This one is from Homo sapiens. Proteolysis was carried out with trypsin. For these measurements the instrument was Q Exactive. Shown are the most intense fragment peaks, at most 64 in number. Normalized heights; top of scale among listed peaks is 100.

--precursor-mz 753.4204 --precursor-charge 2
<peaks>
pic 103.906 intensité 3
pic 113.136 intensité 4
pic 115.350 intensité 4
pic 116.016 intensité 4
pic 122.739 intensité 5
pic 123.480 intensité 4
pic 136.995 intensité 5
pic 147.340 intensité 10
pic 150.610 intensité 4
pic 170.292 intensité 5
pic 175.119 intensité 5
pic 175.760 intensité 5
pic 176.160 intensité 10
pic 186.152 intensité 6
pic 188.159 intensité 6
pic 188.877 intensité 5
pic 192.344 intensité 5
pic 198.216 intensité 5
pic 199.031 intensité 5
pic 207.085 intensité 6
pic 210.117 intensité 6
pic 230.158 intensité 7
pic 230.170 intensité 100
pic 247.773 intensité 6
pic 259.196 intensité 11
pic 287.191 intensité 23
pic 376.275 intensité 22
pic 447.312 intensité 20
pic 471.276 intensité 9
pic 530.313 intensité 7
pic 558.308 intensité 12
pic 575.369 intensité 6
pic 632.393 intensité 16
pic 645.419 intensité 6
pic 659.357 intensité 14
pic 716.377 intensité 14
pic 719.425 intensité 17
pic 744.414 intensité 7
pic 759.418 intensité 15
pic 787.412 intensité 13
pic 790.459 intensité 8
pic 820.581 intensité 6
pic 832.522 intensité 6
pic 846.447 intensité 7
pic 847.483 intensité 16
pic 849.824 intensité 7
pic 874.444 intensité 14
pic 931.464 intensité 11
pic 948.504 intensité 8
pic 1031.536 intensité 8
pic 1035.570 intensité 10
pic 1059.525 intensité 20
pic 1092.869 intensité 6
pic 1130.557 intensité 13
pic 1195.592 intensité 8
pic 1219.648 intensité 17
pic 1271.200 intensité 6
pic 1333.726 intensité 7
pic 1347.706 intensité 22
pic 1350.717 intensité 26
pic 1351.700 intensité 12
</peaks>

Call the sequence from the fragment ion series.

A precursor at m/z 753.4204 with charge 2+ means a neutral mass of 1504.826 Da.

Start at 19.018 (water plus a proton) and follow the y series from the C-terminus:
y1 376.275: +357.257 = K(+229.16)
y2 447.312: +71.037 = A
y3 575.369: +128.057 = Q
y4 632.393: +57.024 = G
y5 719.425: +87.032 = S
y6 790.459: +71.034 = A
y7 847.483: +57.024 = G
y9 1035.570: +188.087 = a gap (could be S + T, in either order)
y11 1219.648: +184.078 = a gap (could be P + S, in either order)
Last y -> MH+ (whole peptide): 286.19 = G with the terminal +229.16

b ladder, read from the N-terminal end, beginning with a proton (1.007):
b1 287.191: +286.184 = G with the terminal +229.16
b3 471.276: +184.085 = a gap (could be P + S, in either order)
b4 558.308: +87.032 = S
b5 659.357: +101.049 = T
b6 716.377: +57.020 = G
b7 787.412: +71.035 = A
b8 874.444: +87.032 = S
b9 931.464: +57.020 = G
b10 1059.525: +128.061 = Q
b11 1130.557: +71.032 = A
From the end of the b ladder to the whole peptide (MH+, less water): 357.27 = K(+229.16)

These steps get as far as (+229.16)-G<gap 184.085>STGASGQAK(+229.16), leaving the gaps open.

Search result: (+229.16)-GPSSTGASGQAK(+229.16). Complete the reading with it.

The gap of 184.085 is PS, calculated 184.085.
The whole peptide comes to 1504.825 Da, against 1504.826 measured.

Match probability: 99%
Marked peaks: 230.170 [cleaved tag], 259.196 [a1], 287.191 [b1], 376.275 [y1], 447.312 [y2], 471.276 [b3], 530.313 [a4], 558.308 [b4], 575.369 [y3], 632.393 [y4], 659.357 [b5], 716.377 [b6], 719.425 [y5], 744.414 [parent-H2O++], 759.418 [a7], 787.412 [b7], 790.459 [y6], 846.447 [a8], 847.483 [y7], 874.444 [b8], 931.464 [b9], 1031.536 [a10], 1035.570 [y9], 1059.525 [b10], 1130.557 [b11], 1219.648 [y11]